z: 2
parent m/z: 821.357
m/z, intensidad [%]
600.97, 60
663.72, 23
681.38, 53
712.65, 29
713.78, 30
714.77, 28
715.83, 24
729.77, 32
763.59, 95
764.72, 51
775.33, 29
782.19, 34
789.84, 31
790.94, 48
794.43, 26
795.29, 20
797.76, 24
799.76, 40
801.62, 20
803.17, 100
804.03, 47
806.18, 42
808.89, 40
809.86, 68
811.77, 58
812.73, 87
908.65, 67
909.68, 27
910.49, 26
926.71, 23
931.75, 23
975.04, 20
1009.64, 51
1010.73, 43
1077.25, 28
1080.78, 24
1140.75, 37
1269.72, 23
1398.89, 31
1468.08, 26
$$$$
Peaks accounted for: {"prec-18(2+)": 812.73, "y7": 908.65, "y5": 681.38, "y8": 1009.64, "y9": 1140.75, "y11": 1398.89, "y7 M+1": 909.68, "y6": 794.43, "y10": 1269.72}
Putative IDs:
  NEEEMTNLDDYIR (prob. 0.99)
Chemical formula: C67H104N18O28S
Calculated mass: 1640.6988 Da
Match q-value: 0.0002
Observed mass: 1640.699 Da
Stretches of unproven order: N1-E2, D9-R13

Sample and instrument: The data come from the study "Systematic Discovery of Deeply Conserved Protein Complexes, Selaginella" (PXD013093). The analysed material came from Selaginella moellendorffii. Recorded for this sample: run type: fraction series; material: green tissue; extract: native protein extract, size exclusion chromatography; fraction: SEC fraction 03. Digested with trypsin. For these measurements the instrument was Orbitrap Fusion Lumos. Fragments were measured at unit resolution, so match them within 0.5 m/z.